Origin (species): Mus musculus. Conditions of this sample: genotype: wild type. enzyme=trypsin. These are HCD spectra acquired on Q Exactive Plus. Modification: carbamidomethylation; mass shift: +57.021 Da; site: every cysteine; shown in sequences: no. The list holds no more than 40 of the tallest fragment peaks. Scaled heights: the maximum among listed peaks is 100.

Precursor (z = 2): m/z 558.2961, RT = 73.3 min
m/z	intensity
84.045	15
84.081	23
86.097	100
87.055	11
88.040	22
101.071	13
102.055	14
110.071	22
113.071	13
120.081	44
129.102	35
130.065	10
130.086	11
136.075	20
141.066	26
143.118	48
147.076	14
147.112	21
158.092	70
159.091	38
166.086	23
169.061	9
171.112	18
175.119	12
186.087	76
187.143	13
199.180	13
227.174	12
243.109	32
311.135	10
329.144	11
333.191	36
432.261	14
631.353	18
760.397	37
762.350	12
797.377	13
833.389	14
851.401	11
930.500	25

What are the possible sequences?
NAGIEAQVWK
ID confidence: 99%

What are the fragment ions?
147.112: y1
333.191: y2
432.261: y3
631.353: y5
760.397: y6
930.500: y8
186.087: b2
243.109: b3
129.102: y1-H2O
130.086: y1-NH3
169.061: b2-NH3
87.055: a1
158.092: a2
143.118: GI-CO internal
171.112: GI internal
311.135: EAQ-H2O internal
329.144: EAQ internal
84.045: imm E-H2O
84.081: imm K-NH3
86.097: imm L/I
101.071: imm Q
102.055: imm E
159.091: imm W

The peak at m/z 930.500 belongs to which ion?
The peak at m/z 930.500 is the ion y8, which here means the last 8 residues (GIEAQVWK), charge 1+.

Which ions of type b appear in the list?
b2 and b3.